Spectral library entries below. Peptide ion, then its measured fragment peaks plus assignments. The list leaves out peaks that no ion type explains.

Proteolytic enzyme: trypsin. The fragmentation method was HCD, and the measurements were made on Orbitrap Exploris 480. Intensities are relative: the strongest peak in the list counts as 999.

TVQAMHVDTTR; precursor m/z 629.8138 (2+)
mz 101.0708 intensity 386 [Imm-Q] / mz 110.0714 intensity 426 [Imm-H] / mz 112.0868 intensity 42 [Imm-R-NH3] / mz 172.1077 intensity 45 [internal QA-CO] /
mz 173.1284 intensity 999 [a2] / mz 175.1195 intensity 143 [y1] / mz 200.1031 intensity 113 [internal QA] / mz 201.1236 intensity 324 [b2] /
mz 228.1331 intensity 63 [internal VQ] / mz 329.1823 intensity 292 [b3] / mz 331.1436 intensity 46 [internal QAM] / mz 364.6866 intensity 103 [y6++] /
mz 377.2134 intensity 213 [y3] / mz 400.2186 intensity 248 [b4] / mz 430.2075 intensity 87 [y7++] / mz 465.7279 intensity 48 [y8++] /
mz 492.2397 intensity 155 [y4] / mz 513.2441 intensity 38 [b5-H2O] / mz 520.7498 intensity 229 [y9-H2O++] / mz 521.2433 intensity 404 [y9-NH3++] /
mz 529.7568 intensity 263 [y9++] / mz 579.2841 intensity 56 [y10++] / mz 591.3065 intensity 307 [y5] / mz 620.8079 intensity 134 [precursor-H2O++] /
mz 621.3016 intensity 106 [precursor-NH3++] / mz 668.3198 intensity 93 [b6] / mz 728.3665 intensity 700 [y6] / mz 859.4056 intensity 482 [y7] /
mz 882.4260 intensity 60 [b8] / mz 930.4472 intensity 658 [y8] / mz 1041.4795 intensity 120 [y9-NH3] / mz 1058.5048 intensity 643 [y9]
How sure: very high, 99%

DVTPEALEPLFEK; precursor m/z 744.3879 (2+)
mz 102.0550 intensity 40 [Imm-E] / mz 120.0807 intensity 84 [Imm-F] / mz 129.1023 intensity 54 [y1-H2O] / mz 130.0863 intensity 38 [y1-NH3] /
mz 147.1128 intensity 113 [y1] / mz 171.1126 intensity 55 [internal TP-CO] / mz 181.0965 intensity 26 [internal TP-H2O] / mz 183.1497 intensity 33 [internal PL-CO] /
mz 187.1075 intensity 590 [a2] / mz 199.1074 intensity 226 [internal TP] / mz 201.1238 intensity 28 [internal VT] / mz 211.1438 intensity 34 [internal PL] /
mz 215.1023 intensity 709 [b2] / mz 215.1386 intensity 49 [internal LE-CO] / mz 227.1023 intensity 325 [internal PE] / mz 243.1335 intensity 76 [internal LE] /
mz 258.1432 intensity 43 [y2-H2O] / mz 276.1551 intensity 76 [y2] / mz 288.1549 intensity 34 [a3] / mz 298.1393 intensity 222 [b3-H2O] /
mz 316.1498 intensity 263 [b3] / mz 328.1494 intensity 58 [internal TPE] / mz 399.1880 intensity 46 [internal TPEA] / mz 411.2233 intensity 68 [internal PEAL] /
mz 423.2236 intensity 86 [y3] / mz 487.2565 intensity 42 [internal EPLF] / mz 540.2659 intensity 134 [internal PEALE] / mz 577.8089 intensity 40 [y10-H2O++] /
mz 586.8125 intensity 795 [y10++] / mz 628.3315 intensity 42 [y11-H2O++] / mz 633.3599 intensity 583 [y5] / mz 637.3356 intensity 232 [y11++] /
mz 726.3696 intensity 29 [b7] / mz 735.3799 intensity 30 [precursor-H2O++] / mz 762.4042 intensity 280 [y6] / mz 875.4852 intensity 272 [y7] /
mz 946.5234 intensity 526 [y8] / mz 1057.5605 intensity 30 [y9-H2O] / mz 1075.5663 intensity 273 [y9] / mz 1172.6193 intensity 999 [y10] /
mz 1273.6646 intensity 95 [y11]
How sure: very high, 99%

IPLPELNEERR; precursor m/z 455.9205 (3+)
mz 102.0552 intensity 106 [Imm-E] / mz 175.1190 intensity 227 [y1] / mz 183.1491 intensity 490 [a2] / mz 211.1437 intensity 253 [b2] /
mz 331.2175 intensity 64 [y2] / mz 513.2543 intensity 52 [y8-NH3++] / mz 521.7670 intensity 999 [y8++] / mz 578.3093 intensity 189 [y9++] /
mz 626.8363 intensity 507 [y10++]
How sure: very high, 99%

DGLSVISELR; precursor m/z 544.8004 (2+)
mz 102.0548 intensity 44 [Imm-E] / mz 143.1175 intensity 39 [internal GL-CO] / mz 159.1122 intensity 53 [internal SV-CO] / mz 171.1126 intensity 36 [internal GL] /
mz 173.0555 intensity 100 [b2] / mz 173.1275 intensity 32 [internal LS-CO] / mz 175.1185 intensity 132 [y1] / mz 187.1072 intensity 45 [internal SV] /
mz 201.1230 intensity 83 [internal LS] / mz 215.1382 intensity 114 [internal EL-CO] / mz 243.1336 intensity 139 [internal EL] / mz 258.1440 intensity 134 [a3] /
mz 268.1295 intensity 32 [b3-H2O] / mz 286.1400 intensity 212 [b3] / mz 288.2017 intensity 138 [y2] / mz 355.1602 intensity 221 [b4-H2O] /
mz 373.1721 intensity 108 [b4] / mz 417.2429 intensity 50 [y3] / mz 454.2284 intensity 122 [b5-H2O] / mz 504.2763 intensity 380 [y4] /
mz 617.3596 intensity 819 [y5] / mz 716.4298 intensity 370 [y6] / mz 785.4490 intensity 46 [y7-H2O] / mz 803.4604 intensity 999 [y7]
How sure: very high, 99%